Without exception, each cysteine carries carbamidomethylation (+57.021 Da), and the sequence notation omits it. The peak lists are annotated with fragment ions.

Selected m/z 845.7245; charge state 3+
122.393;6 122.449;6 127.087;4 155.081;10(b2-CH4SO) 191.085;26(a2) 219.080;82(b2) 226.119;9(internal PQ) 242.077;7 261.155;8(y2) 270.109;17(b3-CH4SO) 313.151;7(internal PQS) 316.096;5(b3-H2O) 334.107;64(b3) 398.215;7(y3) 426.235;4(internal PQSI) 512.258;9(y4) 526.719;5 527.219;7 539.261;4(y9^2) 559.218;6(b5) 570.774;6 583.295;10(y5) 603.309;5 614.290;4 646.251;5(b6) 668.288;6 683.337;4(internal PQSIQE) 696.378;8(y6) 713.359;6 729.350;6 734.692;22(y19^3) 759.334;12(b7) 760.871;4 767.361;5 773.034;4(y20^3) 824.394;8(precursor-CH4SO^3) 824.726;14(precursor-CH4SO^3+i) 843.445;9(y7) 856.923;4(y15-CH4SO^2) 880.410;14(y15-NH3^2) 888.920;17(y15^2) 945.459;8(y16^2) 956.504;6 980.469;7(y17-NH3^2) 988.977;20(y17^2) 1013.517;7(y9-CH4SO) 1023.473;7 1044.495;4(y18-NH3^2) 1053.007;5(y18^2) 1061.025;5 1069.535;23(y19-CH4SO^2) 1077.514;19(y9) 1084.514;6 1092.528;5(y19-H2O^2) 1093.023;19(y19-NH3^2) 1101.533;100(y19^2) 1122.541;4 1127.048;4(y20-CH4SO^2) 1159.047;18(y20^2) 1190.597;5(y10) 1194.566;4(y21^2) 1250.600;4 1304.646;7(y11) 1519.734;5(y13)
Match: M[Oxidation]ADPQSIQESQNLSM[Oxidation]FLANHNK (almost certain, 99%)
Modifications: oxidation on M1 and oxidation on M15
Monoisotopic mass: 2534.1530 Da
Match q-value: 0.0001
Precursor neutral mass: 2534.152 Da
Order taken from the database: Q8-E9, S10-Q11, S14-M15, N21-K22
Likely also present: ELAQQVQQVADDYGK [z=2] - y6 668.288, y7 767.361, y9 1023.473, y10 1122.541, y11 1250.600

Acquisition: Organism: Homo sapiens. Experimental condition: material: PBMC-derived macrophages; treatment: IFN-gamma; dose: 10 ng/mL; time: 48 h; medium: RPMI-1640 with 5% human serum and M-CSF. Digested with trypsin. Measured on Orbitrap Exploris 480 (HCD).